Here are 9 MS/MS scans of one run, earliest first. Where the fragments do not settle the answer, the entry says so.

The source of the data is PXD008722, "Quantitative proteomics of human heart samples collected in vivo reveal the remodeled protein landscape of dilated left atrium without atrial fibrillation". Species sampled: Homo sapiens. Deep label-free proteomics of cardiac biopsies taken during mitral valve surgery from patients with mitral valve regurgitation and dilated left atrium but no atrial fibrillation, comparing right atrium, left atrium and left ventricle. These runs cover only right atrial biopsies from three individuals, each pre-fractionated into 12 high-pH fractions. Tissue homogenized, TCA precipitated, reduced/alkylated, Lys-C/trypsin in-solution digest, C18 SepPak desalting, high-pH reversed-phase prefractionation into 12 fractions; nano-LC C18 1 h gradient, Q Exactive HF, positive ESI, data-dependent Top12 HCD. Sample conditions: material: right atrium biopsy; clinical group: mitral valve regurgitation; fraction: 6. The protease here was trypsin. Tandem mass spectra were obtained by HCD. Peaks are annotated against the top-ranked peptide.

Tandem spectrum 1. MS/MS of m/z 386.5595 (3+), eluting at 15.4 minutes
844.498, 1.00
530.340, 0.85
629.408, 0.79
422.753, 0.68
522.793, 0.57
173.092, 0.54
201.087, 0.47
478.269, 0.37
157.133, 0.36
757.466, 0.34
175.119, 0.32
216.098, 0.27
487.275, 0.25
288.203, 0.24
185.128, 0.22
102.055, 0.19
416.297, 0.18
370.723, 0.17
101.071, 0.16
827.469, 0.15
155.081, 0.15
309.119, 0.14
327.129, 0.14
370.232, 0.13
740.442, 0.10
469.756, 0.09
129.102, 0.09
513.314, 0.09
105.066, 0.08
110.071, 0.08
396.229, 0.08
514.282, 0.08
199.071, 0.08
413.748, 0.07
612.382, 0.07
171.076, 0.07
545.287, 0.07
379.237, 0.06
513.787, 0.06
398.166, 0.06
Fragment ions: 175.119 -> y1 +R; 288.203 -> y2 +L; 416.297 -> y3 +K; 530.340 -> y4 +N; 629.408 -> y5 +V; 757.466 -> y6 +Q; 379.237 -> y6(2+); 844.498 -> y7 +S; 422.753 -> y7(2+); 487.275 -> y8(2+) +E; 522.793 -> y9(2+) +A; 185.128 -> b2 +IA; 513.314 -> y4-17; 612.382 -> y5-17; 740.442 -> y6-17; 370.723 -> y6-17(2+); 827.469 -> y7-17; 413.748 -> y7-18(2+); 478.269 -> y8-18(2+); 513.787 -> y9-18(2+); 514.282 -> y9-17(2+); 157.133 -> a2; 173.092 -> internal AE-28; 201.087 -> internal AE; 216.098 -> internal SQ; 101.071 -> immonium Q; 102.055 -> immonium E
Matches: {"IAESQVNKLR": "99%"}
Modified residues: none
Intensity explained: 87%
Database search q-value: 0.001

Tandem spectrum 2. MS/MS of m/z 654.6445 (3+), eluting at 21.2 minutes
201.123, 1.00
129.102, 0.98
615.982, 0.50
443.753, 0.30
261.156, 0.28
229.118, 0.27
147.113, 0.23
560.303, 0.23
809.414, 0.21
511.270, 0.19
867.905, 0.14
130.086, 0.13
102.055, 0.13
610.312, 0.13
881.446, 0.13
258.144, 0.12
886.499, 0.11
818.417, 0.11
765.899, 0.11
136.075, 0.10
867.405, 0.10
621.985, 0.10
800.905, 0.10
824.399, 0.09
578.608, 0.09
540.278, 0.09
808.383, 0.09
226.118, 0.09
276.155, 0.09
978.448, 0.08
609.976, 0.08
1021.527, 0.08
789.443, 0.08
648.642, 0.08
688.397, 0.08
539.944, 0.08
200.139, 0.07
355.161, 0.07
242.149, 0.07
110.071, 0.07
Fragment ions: 147.113 -> y1 +K; 261.156 -> y2 +N; 560.303 -> y5 +GIE; 688.397 -> y6 +K; 789.443 -> y7 +T; 886.499 -> y8 +P; 443.753 -> y8(2+); 867.405 -> y16(2+); 578.608 -> y16(3+); 229.118 -> b2 +DL; 808.383 -> b8; 129.102 -> y1-18; 130.086 -> y1-17; 818.417 -> y16-98(2+); 355.161 -> b4-18; 978.448 -> b10-98; 201.123 -> a2; 621.985 -> p-98(3+); 648.642 -> p-18(3+); 258.144 -> internal LSG; 102.055 -> immonium E; 136.075 -> immonium Y; 867.905 -> y16(2+)+i
Matches: {"DLSGYKGSS(ph)TPTKGIENK": "50%", "DLSGYKGSST(ph)PTKGIENK": "25%", "DLS(ph)GYKGSSTPTKGIENK": "10%", "DLSGYKGS(ph)STPTKGIENK": "5%"}
These differ only in where the modification sits.
Protein: C-Jun-amino-terminal kinase-interacting protein 4 (SPAG9, O60271)

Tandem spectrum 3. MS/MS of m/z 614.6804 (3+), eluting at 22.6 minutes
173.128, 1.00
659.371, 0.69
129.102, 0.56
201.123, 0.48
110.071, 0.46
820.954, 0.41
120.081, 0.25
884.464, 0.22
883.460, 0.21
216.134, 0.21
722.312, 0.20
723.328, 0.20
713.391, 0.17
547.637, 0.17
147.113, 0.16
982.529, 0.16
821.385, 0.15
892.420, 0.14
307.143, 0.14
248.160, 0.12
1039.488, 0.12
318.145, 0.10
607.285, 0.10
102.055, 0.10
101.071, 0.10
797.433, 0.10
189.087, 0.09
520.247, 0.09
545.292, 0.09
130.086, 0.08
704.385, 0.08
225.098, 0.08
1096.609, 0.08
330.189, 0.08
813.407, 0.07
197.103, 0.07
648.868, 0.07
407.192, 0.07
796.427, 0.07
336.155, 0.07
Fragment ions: 147.113 -> y1 +K; 248.160 -> y2 +T; 659.371 -> y6; 330.189 -> y6(2+); 796.427 -> y7 +H; 883.460 -> y8 +S; 982.529 -> y9 +V; 201.123 -> b2 +TV; 545.292 -> b5 +SKE; 129.102 -> y1-18; 130.086 -> y1-17; 173.128 -> a2; 197.103 -> internal SH-28; 216.134 -> internal SK; 225.098 -> internal SH; 101.071 -> immonium Q; 102.055 -> immonium E; 110.071 -> immonium H; 797.433 -> y7+i; 884.464 -> y8+i
Matches: {"TVSKESLLVSHPSVQTK selected as M+2": "99%"}
Modified residues: none
Intensity explained: 64%
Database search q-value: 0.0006
Protein: Myopalladin (MYPN, Q86TC9)

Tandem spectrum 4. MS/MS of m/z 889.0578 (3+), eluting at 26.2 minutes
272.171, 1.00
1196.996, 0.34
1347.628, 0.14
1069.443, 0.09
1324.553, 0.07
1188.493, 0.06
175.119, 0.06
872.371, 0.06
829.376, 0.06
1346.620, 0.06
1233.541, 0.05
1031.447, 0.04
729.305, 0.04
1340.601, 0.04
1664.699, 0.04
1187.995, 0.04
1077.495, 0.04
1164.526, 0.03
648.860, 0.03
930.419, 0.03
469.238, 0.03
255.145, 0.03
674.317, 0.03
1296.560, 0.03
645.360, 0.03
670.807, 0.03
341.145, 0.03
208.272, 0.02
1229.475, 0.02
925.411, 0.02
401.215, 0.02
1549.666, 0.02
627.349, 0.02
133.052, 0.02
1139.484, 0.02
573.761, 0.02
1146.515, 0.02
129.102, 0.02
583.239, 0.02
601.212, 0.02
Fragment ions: 175.119 -> y1 +R; 272.171 -> y2 +P; 872.371 -> y8; 1340.601 -> y13; 670.807 -> y13(2+); 583.239 -> b4; 829.376 -> b6 +FV; 930.419 -> b7 +T; 1077.495 -> b8 +F; 1164.526 -> b9 +S; 1324.553 -> b10 +C(cam); 1549.666 -> b13 +PGA; 1664.699 -> b14 +D; 925.411 -> b16(2+) +KG; 1031.447 -> b18(2+) +PD; 1139.484 -> b20(2+) +TD; 1196.996 -> b21(2+) +D; 255.145 -> y2-17; 1146.515 -> b9-18; 573.761 -> b9-18(2+); 1187.995 -> b21-18(2+); 1188.493 -> b21-17(2+); 1296.560 -> a10; 341.145 -> internal PGAD; 469.238 -> internal PGADK
Matches: {"RC(cam)HEFVTFSC(cam)PGADKGPDTDDPR selected as M+1": "99%"}
Modified residues: carbamidomethylation on C2 and carbamidomethylation on C10
Intensity explained: 78%
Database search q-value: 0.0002
Protein: Protein kinase C alpha type (PRKCA, P17252)

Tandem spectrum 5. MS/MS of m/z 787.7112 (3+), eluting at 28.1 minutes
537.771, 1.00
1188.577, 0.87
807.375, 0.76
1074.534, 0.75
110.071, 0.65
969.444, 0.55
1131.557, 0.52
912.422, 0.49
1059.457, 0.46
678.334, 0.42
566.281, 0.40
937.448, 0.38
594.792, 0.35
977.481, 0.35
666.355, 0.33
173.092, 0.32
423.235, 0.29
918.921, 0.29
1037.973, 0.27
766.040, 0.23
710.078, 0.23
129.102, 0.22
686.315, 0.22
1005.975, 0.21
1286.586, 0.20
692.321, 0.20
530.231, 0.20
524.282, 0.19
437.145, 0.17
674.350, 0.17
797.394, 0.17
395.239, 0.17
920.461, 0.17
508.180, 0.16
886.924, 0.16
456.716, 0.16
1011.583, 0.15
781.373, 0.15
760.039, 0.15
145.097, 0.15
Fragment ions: 678.334 -> y5; 807.375 -> y6 +E; 920.461 -> y7 +I; 977.481 -> y8 +G; 1074.534 -> y9 +P; 537.771 -> y9(2+); 1131.557 -> y10 +G; 566.281 -> y10(2+); 1188.577 -> y11 +G; 594.792 -> y11(2+); 918.921 -> y17(2+); 969.444 -> y18(2+) +T; 1037.973 -> y19(2+) +H; 173.092 -> b2 +TA; 423.235 -> b4 +IH; 524.282 -> b5 +T; 666.355 -> b7 +AA; 797.394 -> b8 +M; 912.422 -> b9 +D; 456.716 -> b9(2+); 1059.457 -> b10 +M(ox); 530.231 -> b10(2+); 1286.586 -> b13 +LGG; 692.321 -> b14(2+) +P; 129.102 -> y1-18; 886.924 -> y17-64(2+); 937.448 -> y18-64(2+); 1005.975 -> y19-64(2+); 145.097 -> a2; 395.239 -> a4; 766.040 -> p-64(3+); 781.373 -> p-18(3+); 110.071 -> immonium H
Matches: {"TAIHTAAMDM(ox)LGGPGIESQC(cam)RK selected as M+1": "99%"}
Modified residues: oxidation on M10 and carbamidomethylation on C20
Intensity explained: 91%
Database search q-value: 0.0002
Protein: Hydroxysteroid dehydrogenase-like protein 2 (HSDL2, Q6YN16)

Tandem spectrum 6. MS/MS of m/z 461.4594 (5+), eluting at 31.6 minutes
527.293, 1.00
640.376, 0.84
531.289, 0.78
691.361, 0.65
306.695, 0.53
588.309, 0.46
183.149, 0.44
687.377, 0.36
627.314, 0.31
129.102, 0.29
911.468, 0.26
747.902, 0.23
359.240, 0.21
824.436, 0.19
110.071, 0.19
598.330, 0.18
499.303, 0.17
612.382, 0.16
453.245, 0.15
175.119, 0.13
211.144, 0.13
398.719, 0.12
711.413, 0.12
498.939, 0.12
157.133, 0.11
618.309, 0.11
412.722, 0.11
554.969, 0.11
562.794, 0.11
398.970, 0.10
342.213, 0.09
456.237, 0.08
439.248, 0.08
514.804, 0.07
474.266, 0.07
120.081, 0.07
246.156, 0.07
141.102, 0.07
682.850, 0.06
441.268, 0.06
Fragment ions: 175.119 -> y1 +R; 246.156 -> y2 +A; 359.240 -> y3 +L; 474.266 -> y4 +D; 588.309 -> y5 +N; 687.377 -> y6 +V; 824.436 -> y7 +H; 412.722 -> y7(2+); 911.468 -> y8 +S; 456.237 -> y8(2+); 562.794 -> y10(2+) +NV; 627.314 -> y11(2+) +E; 691.361 -> y12(2+) +K; 747.902 -> y13(2+) +L; 498.939 -> y13(3+); 531.289 -> y14(3+) +P; 554.969 -> y15(3+) +A; 527.293 -> b5; 640.376 -> b6 +I; 711.413 -> b7 +A; 342.213 -> y3-17; 618.309 -> y11-18(2+); 682.850 -> y12-17(2+); 157.133 -> a2; 612.382 -> a6; 183.149 -> internal PL-28; 211.144 -> internal PL; 110.071 -> immonium H
Matches: {"ALRGEIAPLKENVSHVNDLAR selected as M+1": "99%"}
Modified residues: none
Intensity explained: 80%
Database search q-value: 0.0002
Protein: Dystrophin (DMD, P11532)

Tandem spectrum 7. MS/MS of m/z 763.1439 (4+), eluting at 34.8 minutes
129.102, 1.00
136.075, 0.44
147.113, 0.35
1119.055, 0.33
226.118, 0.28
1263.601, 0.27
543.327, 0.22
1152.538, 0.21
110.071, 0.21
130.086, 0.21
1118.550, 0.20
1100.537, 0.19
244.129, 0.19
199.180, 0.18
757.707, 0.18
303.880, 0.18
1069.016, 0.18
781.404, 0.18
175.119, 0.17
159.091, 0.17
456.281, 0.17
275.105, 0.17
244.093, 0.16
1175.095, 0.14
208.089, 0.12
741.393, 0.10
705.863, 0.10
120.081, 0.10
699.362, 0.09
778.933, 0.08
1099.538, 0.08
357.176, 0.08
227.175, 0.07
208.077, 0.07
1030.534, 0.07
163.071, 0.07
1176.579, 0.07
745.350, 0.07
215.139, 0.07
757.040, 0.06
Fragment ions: 147.113 -> y1 +K; 781.404 -> y6; 1069.016 -> y17(2+); 1118.550 -> y18(2+) +V; 1175.095 -> y19(2+) +I; 456.281 -> b4; 699.362 -> b6 +NE; 129.102 -> y1-18; 130.086 -> y1-17; 357.176 -> internal NEI; 136.075 -> immonium Y; 159.091 -> immonium W; 1119.055 -> y18(2+)+i
Matches: {"IDKVNEIVETNRPDSKNWQYQETIK selected as M+2": "90%"}
Modified residues: none
Intensity explained: 48%
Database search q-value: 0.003
Protein: 26S proteasome non-ATPase regulatory subunit 6 (PSMD6, Q15008)

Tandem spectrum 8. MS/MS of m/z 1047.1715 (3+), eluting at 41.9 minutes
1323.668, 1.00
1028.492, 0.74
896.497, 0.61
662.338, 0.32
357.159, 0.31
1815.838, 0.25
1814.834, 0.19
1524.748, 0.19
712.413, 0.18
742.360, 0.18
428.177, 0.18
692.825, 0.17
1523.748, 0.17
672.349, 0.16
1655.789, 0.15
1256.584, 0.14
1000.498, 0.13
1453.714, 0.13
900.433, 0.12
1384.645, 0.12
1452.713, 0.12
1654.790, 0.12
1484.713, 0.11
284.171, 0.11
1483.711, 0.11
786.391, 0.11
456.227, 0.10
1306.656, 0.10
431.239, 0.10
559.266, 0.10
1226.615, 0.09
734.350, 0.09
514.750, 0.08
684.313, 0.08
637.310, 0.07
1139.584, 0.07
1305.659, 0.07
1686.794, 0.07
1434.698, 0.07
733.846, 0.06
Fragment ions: 284.171 -> y2 +HK; 431.239 -> y3 +F; 712.413 -> y6 +PAL; 896.497 -> y8 +PS; 1139.584 -> y10 +NE; 1226.615 -> y11 +S; 1323.668 -> y12 +P; 662.338 -> y12(2+); 1452.713 -> y13 +E; 1523.748 -> y14 +A; 1654.790 -> y15 +M; 559.266 -> b5; 672.349 -> b6 +L; 786.391 -> b7 +N; 900.433 -> b8 +N; 1028.492 -> b9 +Q; 514.750 -> b9(2+); 1256.584 -> b11 +PM; 1384.645 -> b12 +Q; 692.825 -> b12(2+); 1483.711 -> b13 +V; 742.360 -> b13(2+); 1814.834 -> b16 +MAE; 1305.659 -> y12-18; 1434.698 -> y13-18; 684.313 -> b12-17(2+); 733.846 -> b13-17(2+); 1000.498 -> a9; 357.159 -> internal QPM; 428.177 -> internal EPSN; 456.227 -> internal PMQV; 734.350 -> b13-17(2+)+i; 1306.656 -> y12-18+i; 1453.714 -> y13+i; 1484.713 -> b13+i; 1524.748 -> y14+i; 1655.789 -> y15+i; 1815.838 -> b16+i
Matches: {"MREAALNNQPMQVMAEPSNEPSPALFHK selected as M+2": "99%"}
Modified residues: none
Intensity explained: 98%
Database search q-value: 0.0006
Protein: Histone-lysine N-methyltransferase SMYD1 (SMYD1, Q8NB12)

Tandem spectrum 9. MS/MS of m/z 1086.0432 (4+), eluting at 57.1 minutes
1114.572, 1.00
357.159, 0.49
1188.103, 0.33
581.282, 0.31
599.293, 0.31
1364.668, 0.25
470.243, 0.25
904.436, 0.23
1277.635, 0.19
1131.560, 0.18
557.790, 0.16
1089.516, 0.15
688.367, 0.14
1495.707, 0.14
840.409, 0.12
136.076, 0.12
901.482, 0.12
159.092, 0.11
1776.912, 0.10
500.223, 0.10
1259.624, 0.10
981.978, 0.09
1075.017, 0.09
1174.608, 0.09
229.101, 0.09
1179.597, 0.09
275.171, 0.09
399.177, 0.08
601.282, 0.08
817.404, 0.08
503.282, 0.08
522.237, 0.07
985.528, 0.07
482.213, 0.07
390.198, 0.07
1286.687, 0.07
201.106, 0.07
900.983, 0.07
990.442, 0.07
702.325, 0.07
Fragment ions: 275.171 -> y2 +QK; 390.198 -> y3 +D; 503.282 -> y4 +L; 688.367 -> y6 +GQ; 817.404 -> y7 +E; 904.436 -> y8 +S; 1114.572 -> y10 +PL; 557.790 -> y10(2+); 1277.635 -> y11 +Y; 1364.668 -> y12 +S; 1495.707 -> y13 +M; 399.177 -> b3 +NFH; 500.223 -> b4 +T; 599.293 -> b5 +V; 990.442 -> b8 +PYM; 1089.516 -> b9 +V; 1259.624 -> b11 +GI; 981.978 -> b17(2+); 1075.017 -> b18(2+) +W; 1131.560 -> b19(2+) +L; 1188.103 -> b20(2+) +I; 482.213 -> b4-18; 581.282 -> b5-18; 1179.597 -> b20-17(2+); 201.106 -> internal PM-28; 229.101 -> internal PM; 357.159 -> internal PMQ; 470.243 -> internal IPMQ; 601.282 -> internal PMQLM; 136.076 -> immonium Y; 159.092 -> immonium W
Matches: {"NFHTVPYMVGINKQEFGWLIPMQLMSYPLSEGQLDQK selected as M+2": "99%"}
Modified residues: none
Intensity explained: 88%
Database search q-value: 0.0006
Protein: Liver carboxylesterase 1 (CES1, P23141)